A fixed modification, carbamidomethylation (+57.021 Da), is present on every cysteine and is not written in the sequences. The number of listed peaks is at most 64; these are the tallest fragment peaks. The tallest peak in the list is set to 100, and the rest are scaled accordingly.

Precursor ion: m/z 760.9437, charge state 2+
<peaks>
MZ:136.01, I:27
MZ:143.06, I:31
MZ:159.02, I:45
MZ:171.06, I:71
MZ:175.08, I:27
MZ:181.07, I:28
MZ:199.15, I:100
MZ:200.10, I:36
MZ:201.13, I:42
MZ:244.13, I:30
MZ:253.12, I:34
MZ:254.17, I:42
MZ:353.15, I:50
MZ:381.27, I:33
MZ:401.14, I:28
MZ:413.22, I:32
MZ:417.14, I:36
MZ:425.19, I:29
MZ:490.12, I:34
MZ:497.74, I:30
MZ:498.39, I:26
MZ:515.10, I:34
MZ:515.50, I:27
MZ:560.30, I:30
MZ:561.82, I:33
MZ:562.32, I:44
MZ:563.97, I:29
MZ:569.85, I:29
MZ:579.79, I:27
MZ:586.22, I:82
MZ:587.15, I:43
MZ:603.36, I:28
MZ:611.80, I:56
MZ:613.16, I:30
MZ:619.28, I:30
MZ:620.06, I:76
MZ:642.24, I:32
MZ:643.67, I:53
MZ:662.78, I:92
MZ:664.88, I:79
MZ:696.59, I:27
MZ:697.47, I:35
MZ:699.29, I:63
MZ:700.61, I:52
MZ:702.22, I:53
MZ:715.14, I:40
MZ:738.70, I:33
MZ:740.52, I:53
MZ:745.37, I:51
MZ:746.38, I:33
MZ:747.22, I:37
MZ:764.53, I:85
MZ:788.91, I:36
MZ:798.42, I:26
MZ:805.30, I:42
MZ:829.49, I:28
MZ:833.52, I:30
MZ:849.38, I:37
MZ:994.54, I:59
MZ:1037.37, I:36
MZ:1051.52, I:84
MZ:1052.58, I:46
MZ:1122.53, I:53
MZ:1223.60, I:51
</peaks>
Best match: VVVTAGPVVIHTGGSK - secure, 99%
Elemental formula: C68H117N19O20 | Theoretical neutral mass: 1519.8722 Da | Mass error: +0.4 ppm | Bond coverage: 8 of 15 | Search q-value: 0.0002 | From protein: ornithine cyclodeaminase (Tery_4659, Q10VU6) | Taxon: Trichodesmium erythraeum | Residues whose order the peaks leave open: P7-V8, H11-K16
Annotated peaks: a2 at 171.06, b2-18 at 181.07, b2 at 199.15, y10(2+) at 497.74, y12(2+) at 561.82, y6 at 586.22, y6 M+1 at 587.15, y13-18(2+) at 603.36, y7 at 699.29, y8 at 798.42, y10 at 994.54, y11 at 1051.52, y11 M+1 at 1052.58, y12 at 1122.53, y13 at 1223.60

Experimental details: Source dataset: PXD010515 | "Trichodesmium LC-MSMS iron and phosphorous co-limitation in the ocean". The sample was sourced from Trichodesmium erythraeum IMS101. Recorded for this sample: strain: IMS101. Peptides were generated by digestion with trypsin. Instrument used: Orbitrap Fusion. Fragment tolerance: 0.5 m/z.